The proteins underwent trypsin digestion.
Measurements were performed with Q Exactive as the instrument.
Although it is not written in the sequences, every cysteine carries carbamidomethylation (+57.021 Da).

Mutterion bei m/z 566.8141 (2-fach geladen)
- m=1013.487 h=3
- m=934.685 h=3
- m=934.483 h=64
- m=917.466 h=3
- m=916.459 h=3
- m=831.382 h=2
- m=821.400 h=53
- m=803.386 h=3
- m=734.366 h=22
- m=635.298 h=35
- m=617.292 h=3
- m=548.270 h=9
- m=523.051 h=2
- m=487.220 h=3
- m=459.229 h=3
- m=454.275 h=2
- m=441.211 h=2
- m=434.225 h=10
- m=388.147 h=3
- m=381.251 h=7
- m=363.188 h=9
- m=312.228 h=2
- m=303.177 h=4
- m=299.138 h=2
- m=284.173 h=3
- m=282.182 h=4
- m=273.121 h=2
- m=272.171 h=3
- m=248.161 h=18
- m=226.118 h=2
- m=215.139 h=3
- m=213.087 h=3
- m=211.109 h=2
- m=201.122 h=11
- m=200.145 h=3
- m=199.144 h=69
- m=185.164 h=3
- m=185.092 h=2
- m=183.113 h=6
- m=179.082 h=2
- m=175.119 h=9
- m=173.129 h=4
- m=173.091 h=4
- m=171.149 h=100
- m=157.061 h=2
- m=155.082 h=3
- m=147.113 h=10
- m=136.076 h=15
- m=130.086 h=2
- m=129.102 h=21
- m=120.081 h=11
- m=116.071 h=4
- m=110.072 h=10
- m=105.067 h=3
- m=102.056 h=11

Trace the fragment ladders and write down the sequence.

In neutral form, the 2+ precursor at m/z 566.8141 has a mass of 1131.614 Da.

Starting from water plus a proton (19.018), the y series reads from the C-terminus:
y1 147.113: +128.095 = K
y2 248.161: +101.048 = T
y3 363.188: +115.027 = D
y4 434.225: +71.037 = A
y5 548.270: +114.045 = N
y6 635.298: +87.028 = S
y7 734.366: +99.068 = V
y8 821.400: +87.034 = S
y9 934.483: +113.083 = L/I
Gap between the last y ion and the whole peptide (MH+): 198.14 = a gap consistent with V + V

b ladder (N-terminus first), start = proton (1.007):
b2 199.144: +198.137 = a gap consistent with V + V
b3 312.228: +113.084 = L/I

That gives (198.137 Da)LSVSNADTK; these steps do not settle the rest. Mass does not tell L from I, so L stands for either.

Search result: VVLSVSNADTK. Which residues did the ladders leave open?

VV weighs 198.137, for the gap of 198.137.
Calculated mass 1131.614 Da; observed 1131.614 Da.

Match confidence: 99%
Fragment ions: 129.102 = y_1-H2O; 130.086 = y_1-NH3; 147.113 = y_1; 171.149 = a_2; 173.129 = int(LS-CO); 183.113 = int(LS-H2O); 199.144 = b_2; 201.122 = int(LS); 248.161 = y_2; 273.121 = int(SNA); 312.228 = b_3; 363.188 = y_3; 381.251 = b_4-H2O; 388.147 = int(SNAD); 434.225 = y_4; 459.229 = y_9-NH3^2; 548.270 = y_5; 617.292 = y_6-H2O; 635.298 = y_6; 734.366 = y_7; 803.386 = y_8-H2O; 821.400 = y_8; 917.466 = y_9-NH3; 934.483 = y_9